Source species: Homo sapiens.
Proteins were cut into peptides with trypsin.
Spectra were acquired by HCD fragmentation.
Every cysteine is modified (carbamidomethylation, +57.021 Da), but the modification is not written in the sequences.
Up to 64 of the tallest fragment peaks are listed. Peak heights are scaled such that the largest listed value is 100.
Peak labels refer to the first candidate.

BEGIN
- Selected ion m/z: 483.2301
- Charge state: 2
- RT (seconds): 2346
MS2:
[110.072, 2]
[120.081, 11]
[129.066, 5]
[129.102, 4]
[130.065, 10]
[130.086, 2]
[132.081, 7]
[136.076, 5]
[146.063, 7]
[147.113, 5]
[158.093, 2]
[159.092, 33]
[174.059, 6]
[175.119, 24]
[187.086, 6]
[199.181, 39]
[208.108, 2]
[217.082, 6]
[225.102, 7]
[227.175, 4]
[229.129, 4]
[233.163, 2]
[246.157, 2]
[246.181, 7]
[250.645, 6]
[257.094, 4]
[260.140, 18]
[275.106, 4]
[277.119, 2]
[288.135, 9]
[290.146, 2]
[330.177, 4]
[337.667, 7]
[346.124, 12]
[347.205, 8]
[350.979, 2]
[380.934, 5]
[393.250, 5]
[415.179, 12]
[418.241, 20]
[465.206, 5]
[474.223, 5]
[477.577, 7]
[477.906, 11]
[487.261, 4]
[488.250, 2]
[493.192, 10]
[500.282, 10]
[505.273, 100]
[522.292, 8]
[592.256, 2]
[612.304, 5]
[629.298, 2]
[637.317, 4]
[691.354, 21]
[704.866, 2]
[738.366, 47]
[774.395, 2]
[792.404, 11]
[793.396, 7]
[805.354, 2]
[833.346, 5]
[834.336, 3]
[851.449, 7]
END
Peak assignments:
a1 146.063
y1-NH3 158.093
immonium W 159.092
b1 174.059
y1 175.119
y2-NH3 229.129
y2 246.157
b2-H2O 257.094
internal-TW-CO 260.140
b2 275.106
internal-TW 288.135
y3-NH3 330.177
y6-NH3^2 337.667
y3 347.205
y4 418.241
precursor-H2O^2 474.223
y5-H2O 487.261
y5-NH3 488.250
y5 505.273
y6 691.354
y7-H2O 774.395
y7 792.404
Proposed peptides:
1. (ac)-MTWSATAR | 99%
Precursor error: +2.1 ppm
Matched intensity: 49%
Protein: Cell cycle control protein 50B (TMEM30B, Q3MIR4)
Taxon: Homo sapiens
Order taken from the database: none